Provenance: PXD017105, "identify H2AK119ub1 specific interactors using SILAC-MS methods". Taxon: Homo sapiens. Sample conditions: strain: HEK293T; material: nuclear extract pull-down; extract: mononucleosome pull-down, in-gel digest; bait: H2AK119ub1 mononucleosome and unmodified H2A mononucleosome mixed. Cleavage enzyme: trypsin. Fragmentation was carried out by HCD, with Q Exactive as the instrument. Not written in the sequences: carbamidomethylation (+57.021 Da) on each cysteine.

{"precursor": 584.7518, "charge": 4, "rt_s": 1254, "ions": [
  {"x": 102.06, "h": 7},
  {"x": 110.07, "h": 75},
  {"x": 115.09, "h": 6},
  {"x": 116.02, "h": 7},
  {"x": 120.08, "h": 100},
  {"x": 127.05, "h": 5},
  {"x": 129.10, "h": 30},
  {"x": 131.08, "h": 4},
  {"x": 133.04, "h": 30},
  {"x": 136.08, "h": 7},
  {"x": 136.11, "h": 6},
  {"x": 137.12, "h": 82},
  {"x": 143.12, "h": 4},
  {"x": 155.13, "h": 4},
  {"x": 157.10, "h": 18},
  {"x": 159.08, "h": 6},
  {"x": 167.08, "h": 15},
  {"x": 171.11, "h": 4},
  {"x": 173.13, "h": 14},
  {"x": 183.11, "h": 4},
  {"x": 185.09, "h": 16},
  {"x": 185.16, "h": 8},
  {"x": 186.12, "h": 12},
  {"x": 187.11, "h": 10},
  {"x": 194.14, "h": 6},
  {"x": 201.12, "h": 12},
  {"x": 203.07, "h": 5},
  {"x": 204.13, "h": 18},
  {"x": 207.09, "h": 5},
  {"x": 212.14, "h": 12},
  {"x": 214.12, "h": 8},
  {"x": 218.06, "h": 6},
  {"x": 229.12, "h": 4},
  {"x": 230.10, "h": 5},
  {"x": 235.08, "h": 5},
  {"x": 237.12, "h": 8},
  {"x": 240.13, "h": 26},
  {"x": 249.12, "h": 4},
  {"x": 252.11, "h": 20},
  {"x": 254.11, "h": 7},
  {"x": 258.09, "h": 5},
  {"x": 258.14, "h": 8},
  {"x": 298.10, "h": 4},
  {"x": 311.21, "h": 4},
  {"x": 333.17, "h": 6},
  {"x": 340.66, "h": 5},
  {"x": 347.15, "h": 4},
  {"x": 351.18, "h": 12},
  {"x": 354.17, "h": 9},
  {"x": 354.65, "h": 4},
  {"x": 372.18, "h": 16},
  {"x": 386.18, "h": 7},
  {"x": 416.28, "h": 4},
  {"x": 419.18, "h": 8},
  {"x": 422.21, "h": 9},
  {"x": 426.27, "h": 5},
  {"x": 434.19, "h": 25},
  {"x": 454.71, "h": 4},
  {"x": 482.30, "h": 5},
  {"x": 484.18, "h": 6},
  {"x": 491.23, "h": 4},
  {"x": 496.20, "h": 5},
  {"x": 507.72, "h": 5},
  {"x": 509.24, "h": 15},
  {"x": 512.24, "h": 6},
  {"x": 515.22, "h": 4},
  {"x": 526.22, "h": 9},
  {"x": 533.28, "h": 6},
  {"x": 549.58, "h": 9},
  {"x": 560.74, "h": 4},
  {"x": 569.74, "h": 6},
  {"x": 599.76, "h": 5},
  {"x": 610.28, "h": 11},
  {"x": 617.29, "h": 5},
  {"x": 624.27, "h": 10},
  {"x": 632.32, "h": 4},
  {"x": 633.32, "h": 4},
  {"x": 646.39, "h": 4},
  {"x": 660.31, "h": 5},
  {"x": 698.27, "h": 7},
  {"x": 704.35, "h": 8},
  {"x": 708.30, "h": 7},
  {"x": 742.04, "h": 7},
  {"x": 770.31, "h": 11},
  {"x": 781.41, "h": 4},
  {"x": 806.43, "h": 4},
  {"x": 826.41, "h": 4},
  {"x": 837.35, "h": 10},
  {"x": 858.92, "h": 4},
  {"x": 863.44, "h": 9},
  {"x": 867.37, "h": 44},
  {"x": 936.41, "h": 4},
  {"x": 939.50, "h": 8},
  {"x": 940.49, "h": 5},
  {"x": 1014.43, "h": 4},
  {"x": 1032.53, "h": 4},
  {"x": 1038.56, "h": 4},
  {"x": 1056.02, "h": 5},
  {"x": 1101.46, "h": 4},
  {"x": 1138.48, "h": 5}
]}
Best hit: CGK[Label:13C(6)15N(2)]PPCEVDSPSFPCTHCGK[Label:13C(6)15N(2)], very strong
Modified residues: a heavy SILAC label on K3 and a heavy SILAC label on K20 | Elemental formula: C83[13C]12H146N24[15N]4O32S4 | Calculated monoisotopic mass: 2334.9825 Da | Precursor mass error: -1.9 ppm | Share of listed intensity explained: 50% | Bond coverage: 15 of 19 | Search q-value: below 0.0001 | Precursor neutral mass: 2334.978 Da | Order taken from the database: C1-G2, P4-C6, C18-G19
Explained peaks:
imm. E 102.06
imm. H 110.07
imm. F 120.08
a1 133.04
y1-H2O 137.12
y1 155.13
y2-H2O 194.14
b2 218.06
b3 354.17
b6++ 354.65
y3 372.18
b7++ 419.18
y7++ 434.19
PPCE internal 484.18
y4-H2O 491.23
PCTH internal 496.20
y8++ 507.72
y4 509.24
b9++ 526.22
b10-H2O++ 560.74
b10++ 569.74
y10++ 599.76
y5 610.28
b6 708.30
y6 770.31
b7 837.35
y7 867.37
b8 936.41
y8 1014.43
y9 1101.46
b10 1138.48